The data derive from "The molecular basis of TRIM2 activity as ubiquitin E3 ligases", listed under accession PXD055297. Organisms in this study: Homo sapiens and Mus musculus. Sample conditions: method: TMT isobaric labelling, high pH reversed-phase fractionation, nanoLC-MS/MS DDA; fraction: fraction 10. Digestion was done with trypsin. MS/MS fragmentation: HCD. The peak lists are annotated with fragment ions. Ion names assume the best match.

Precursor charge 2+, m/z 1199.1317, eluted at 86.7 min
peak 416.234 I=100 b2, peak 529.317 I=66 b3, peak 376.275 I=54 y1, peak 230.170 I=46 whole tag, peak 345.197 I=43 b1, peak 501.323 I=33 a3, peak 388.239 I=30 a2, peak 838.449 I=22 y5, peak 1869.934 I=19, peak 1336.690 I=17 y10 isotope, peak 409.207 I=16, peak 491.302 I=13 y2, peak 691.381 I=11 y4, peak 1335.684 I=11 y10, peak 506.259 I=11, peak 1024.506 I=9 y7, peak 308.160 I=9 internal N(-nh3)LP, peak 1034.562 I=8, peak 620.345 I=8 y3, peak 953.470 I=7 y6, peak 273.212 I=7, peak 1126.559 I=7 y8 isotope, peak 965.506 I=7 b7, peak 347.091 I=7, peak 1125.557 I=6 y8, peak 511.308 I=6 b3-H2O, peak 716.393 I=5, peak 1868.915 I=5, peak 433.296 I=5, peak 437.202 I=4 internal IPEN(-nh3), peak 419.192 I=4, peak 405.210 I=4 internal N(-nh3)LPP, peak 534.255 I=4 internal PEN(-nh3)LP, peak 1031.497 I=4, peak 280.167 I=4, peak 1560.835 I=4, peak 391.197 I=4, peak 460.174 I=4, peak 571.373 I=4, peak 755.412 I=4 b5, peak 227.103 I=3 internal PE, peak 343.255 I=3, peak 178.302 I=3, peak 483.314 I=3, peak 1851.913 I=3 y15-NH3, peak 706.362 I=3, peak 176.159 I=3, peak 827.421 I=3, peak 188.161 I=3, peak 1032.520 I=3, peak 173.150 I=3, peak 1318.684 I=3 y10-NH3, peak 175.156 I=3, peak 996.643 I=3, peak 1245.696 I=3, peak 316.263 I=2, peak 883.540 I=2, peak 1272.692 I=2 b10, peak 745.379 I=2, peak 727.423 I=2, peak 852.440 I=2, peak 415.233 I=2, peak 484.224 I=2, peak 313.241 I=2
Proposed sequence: (tmt)-DAIPEN(-nh3)LPPLTADFAEDK(tmt), 75% / something unlisted, 25%
Measured neutral mass: 2396.249 Da